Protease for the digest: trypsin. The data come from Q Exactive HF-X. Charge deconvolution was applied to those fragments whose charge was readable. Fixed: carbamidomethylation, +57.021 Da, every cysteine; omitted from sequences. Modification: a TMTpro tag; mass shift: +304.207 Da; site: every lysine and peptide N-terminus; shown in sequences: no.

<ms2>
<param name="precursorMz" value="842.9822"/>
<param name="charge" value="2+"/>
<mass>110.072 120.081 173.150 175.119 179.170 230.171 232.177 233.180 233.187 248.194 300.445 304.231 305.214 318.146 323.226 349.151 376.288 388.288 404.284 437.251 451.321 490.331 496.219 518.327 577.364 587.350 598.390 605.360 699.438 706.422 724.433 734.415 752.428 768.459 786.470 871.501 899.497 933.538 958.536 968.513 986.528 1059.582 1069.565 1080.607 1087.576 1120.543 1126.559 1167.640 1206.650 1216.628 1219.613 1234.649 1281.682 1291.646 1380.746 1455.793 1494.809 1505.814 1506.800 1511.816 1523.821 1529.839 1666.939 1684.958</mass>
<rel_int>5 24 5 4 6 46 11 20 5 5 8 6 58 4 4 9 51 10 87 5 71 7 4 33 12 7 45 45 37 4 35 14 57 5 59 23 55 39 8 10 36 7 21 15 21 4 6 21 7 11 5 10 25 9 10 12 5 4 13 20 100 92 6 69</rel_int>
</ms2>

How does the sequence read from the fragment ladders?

Precursor: m/z 842.9822; charge: 2+; neutral mass: 1683.950 Da.

y series, C-terminal end first, starting from the mass of water plus a proton (19.018):
y1 451.321: +432.303 = K(+304.21)
y2 598.390: +147.069 = F
y3 699.438: +101.048 = T
y4 786.470: +87.032 = S
y5 933.538: +147.068 = F
y6 1080.607: +147.069 = F
y7 1167.640: +87.033 = S
y8 1281.682: +114.042 = N
Gap from the last y ion to MH+: 403.28 = V with the terminal +304.21

b series | from N-terminus | start H+ (1.007):
b1 404.284: +403.277 = V with the terminal +304.21
b2 518.327: +114.043 = N
b3 605.360: +87.033 = S
b4 752.428: +147.068 = F
b5 899.497: +147.069 = F
b6 986.528: +87.031 = S
b7 1087.576: +101.048 = T
b8 1234.649: +147.073 = F
Mass difference, last b ion to MH+ minus H2O: 432.30 = K(+304.21)

The peptide in the match is VNSFFSTFK, at 1683.948 Da by calculation.

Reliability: high, 99%
Peak assignments: imm F 120.081; intact tag 305.214; int NSF 349.151; a1 376.288; b1 404.284; y1 451.321; a2 490.331; int NSFF 496.219; b2 518.327; a3 577.364; b3-H2O 587.350; y2 598.390; b3 605.360; y3 699.438; a4 724.433; b4-H2O 734.415; b4 752.428; y4-H2O 768.459; y4 786.470; a5 871.501; b5 899.497; y5 933.538; a6 958.536; b6-H2O 968.513; b6 986.528; a7 1059.582; b7-H2O 1069.565; y6 1080.607; b7 1087.576; y7 1167.640; a8 1206.650; b8-H2O 1216.628; b8 1234.649; y8 1281.682; precursor 1684.958